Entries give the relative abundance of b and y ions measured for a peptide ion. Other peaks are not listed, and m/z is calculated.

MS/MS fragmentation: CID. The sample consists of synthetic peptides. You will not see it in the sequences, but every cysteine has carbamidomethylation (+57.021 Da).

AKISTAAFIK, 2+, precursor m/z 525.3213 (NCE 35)
[200.139,277] [b2]
[251.155,1] [b5++]
[260.197,14] [y2]
[313.223,165] [b3]
[322.192,1] [b7++]
[369.213,1] [y7++]
[395.727,2] [b8++]
[400.255,34] [b4]
[407.265,30] [y3]
[425.755,4] [y8++]
[478.302,39] [y4]
[489.803,125] [y9++]
[501.303,28] [b5]
[549.340,65] [y5]
[572.340,17] [b6]
[643.377,18] [b7]
[650.387,107] [y6]
[737.419,659] [y7]
[790.446,36] [b8]
[850.503,999] [y8]
[903.530,82] [b9]
[978.598,1] [y9]

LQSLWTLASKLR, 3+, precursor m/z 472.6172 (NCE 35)
[144.605,1] [y2++]
[175.119,12] [y1]
[208.653,77] [y3++]
[242.150,452] [b2]
[252.169,11] [y4++]
[288.203,67] [y2]
[329.182,49] [b3]
[344.229,28] [y6++]
[394.753,30] [y7++]
[416.298,31] [y3]
[442.266,9] [b4]
[487.793,92] [y8++]
[503.330,70] [y4]
[544.335,154] [y9++]
[564.824,3] [b10++]
[574.367,85] [y5]
[587.851,999] [y10++]
[621.366,4] [b11++]
[628.345,8] [b5]
[651.880,305] [y11++]
[687.451,30] [y6]
[729.393,11] [b6]
[788.499,30] [y7]
[842.477,6] [b7]
[913.514,2] [b8]
[974.578,9] [y8]
[1000.546,5] [b9]
[1087.662,1] [y9]
[1128.641,1] [b10]
[1174.694,1] [y10]

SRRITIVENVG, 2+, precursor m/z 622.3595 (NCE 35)
[175.108,2] [y2]
[244.140,50] [b2]
[289.151,15] [y3]
[307.690,19] [b5++]
[364.232,25] [b6++]
[400.242,133] [b3]
[413.767,185] [b7++]
[418.193,22] [y4]
[478.288,863] [b8++]
[513.326,94] [b4]
[535.309,999] [b9++]
[584.844,448] [b10++]
[614.373,53] [b5]
[630.346,4] [y6]
[727.457,25] [b6]
[731.393,2] [y7]
[826.526,39] [b7]
[844.477,8] [y8]
[955.568,35] [b8]
[1000.579,46] [y9]
[1069.611,27] [b9]

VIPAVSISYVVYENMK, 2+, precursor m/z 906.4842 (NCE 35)
[278.153,3] [y2]
[310.213,2] [b3]
[381.250,5] [b4]
[392.196,35] [y3]
[480.318,23] [b5]
[521.239,44] [y4]
[523.255,4] [y8++]
[567.350,18] [b6]
[623.313,5] [y10++]
[680.434,27] [b7]
[684.302,116] [y5]
[716.363,7] [y12++]
[767.466,31] [b8]
[783.371,86] [y6]
[800.408,999] [y14++]
[882.439,72] [y7]
[930.529,15] [b9]
[1029.598,48] [b10]
[1045.502,72] [y8]
[1128.666,63] [b11]
[1132.534,150] [y9]
[1245.618,30] [y10]
[1291.730,31] [b12]
[1332.650,70] [y11]
[1420.772,29] [b13]
[1431.719,12] [y12]
[1502.756,5] [y13]
[1534.815,5] [b14]
[1599.809,28] [y14]
[1665.856,10] [b15]

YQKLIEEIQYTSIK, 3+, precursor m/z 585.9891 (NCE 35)
[174.118,1] [y3++]
[260.197,25] [y2]
[267.158,3] [b4++]
[292.129,139] [b2]
[306.174,13] [y5++]
[323.700,8] [b5++]
[347.229,148] [y3]
[370.203,120] [y6++]
[388.221,56] [b6++]
[420.224,40] [b3]
[426.745,152] [y7++]
[448.277,207] [y4]
[452.742,271] [b7++]
[491.266,46] [y8++]
[509.284,457] [b8++]
[533.308,75] [b4]
[555.787,116] [y9++]
[573.314,343] [b9++]
[611.340,704] [y5]
[612.330,298] [y10++]
[646.392,168] [b5]
[654.845,105] [b10++]
[705.369,80] [b11++]
[732.919,543] [y12++]
[739.398,999] [y6]
[748.885,30] [b12++]
[775.435,133] [b6]
[796.948,75] [y13++]
[805.427,43] [b13++]
[852.483,141] [y7]
[904.477,370] [b7]
[981.525,75] [y8]
[1017.562,92] [b8]
[1110.568,19] [y9]
[1145.620,16] [b9]
[1223.652,3] [y10]
[1336.736,2] [y11]
[1409.731,1] [b11]
[1496.763,1] [b12]

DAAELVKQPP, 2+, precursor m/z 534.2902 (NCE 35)
[187.071,23] [b2]
[213.123,470] [y2]
[258.108,23] [b3]
[341.182,19] [y3]
[341.218,19] [y6++]
[364.203,6] [b7++]
[387.151,45] [b4]
[405.740,11] [y7++]
[428.232,68] [b8++]
[441.258,34] [y8++]
[469.277,155] [y4]
[476.759,253] [b9++]
[476.777,253] [y9++]
[500.235,105] [b5]
[568.345,127] [y5]
[599.304,147] [b6]
[681.429,45] [y6]
[727.398,93] [b7]
[810.472,29] [y7]
[855.457,999] [b8]
[881.509,4] [y8]
[952.510,21] [b9]
[952.546,21] [y9]